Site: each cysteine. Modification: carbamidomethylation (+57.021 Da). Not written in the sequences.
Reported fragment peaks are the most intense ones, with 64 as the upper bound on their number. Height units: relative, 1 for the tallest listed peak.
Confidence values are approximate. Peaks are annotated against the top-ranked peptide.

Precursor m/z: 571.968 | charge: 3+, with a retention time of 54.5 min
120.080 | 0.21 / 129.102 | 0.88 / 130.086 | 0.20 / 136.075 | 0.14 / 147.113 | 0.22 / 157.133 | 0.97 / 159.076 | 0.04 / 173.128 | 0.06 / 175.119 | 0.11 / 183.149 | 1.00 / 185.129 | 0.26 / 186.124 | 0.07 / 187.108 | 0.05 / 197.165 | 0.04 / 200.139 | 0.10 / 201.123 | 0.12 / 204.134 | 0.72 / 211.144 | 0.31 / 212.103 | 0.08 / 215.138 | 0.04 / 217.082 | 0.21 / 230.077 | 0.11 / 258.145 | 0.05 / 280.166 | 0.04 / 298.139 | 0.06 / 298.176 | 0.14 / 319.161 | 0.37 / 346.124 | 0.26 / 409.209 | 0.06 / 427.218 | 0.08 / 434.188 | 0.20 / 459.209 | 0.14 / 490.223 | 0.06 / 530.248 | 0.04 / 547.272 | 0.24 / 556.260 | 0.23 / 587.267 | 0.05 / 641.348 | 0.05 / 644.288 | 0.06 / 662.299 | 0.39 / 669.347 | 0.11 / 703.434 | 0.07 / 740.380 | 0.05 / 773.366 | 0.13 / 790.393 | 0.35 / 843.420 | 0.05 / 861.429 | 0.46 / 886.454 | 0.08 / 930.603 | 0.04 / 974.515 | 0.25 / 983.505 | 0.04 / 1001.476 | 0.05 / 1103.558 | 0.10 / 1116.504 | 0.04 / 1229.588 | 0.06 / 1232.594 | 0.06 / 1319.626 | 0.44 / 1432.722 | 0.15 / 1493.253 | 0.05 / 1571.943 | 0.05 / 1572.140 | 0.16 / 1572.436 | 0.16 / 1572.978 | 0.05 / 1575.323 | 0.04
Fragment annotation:
183.149 → internal-LP-CO
157.133 → a2
129.102 → y1-H2O
204.134 → y2
861.429 → y8
1319.626 → y12
662.299 → y6
319.161 → y3
790.393 → y7
211.144 → internal-LP
346.124 → internal-SEE
185.129 → b2
974.515 → y9
547.272 → y5
556.260 → internal-PLSEE
147.113 → y1
217.082 → internal-SE
130.086 → y1-NH3
434.188 → y4
1432.722 → y13
298.176 → internal-PLS
459.209 → internal-LSEE
773.366 → y7-NH3
201.123 → internal-LS
669.347 → internal-PLSEEL
200.139 → internal-AK
1103.558 → y10
427.218 → internal-PLSE
186.124 → y2-H2O
173.128 → internal-LS-CO
1232.594 → y11
644.288 → y6-H2O
187.108 → y2-NH3
843.420 → y8-H2O
740.380 → b7
280.166 → internal-PLS-H2O
530.248 → y5-NH3
Interpretation: ALPLSEELAKDIDDGK
Match confidence: 99%
PTMs: none
Chemical formula: C74H124N18O28
Calculated mass: 1712.8832 Da
Bond coverage: 14 of 15
Protein: Tr-type G domain-containing protein (A0A5K4F8X9)
Species: Schistosoma mansoni
Residues whose order the peaks leave open: A1-L2

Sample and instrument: Origin (species): Schistosoma mansoni. The sample: material: esophageal fragment; time: adult, 45 days after mouse infection. Proteins were cut into peptides with trypsin.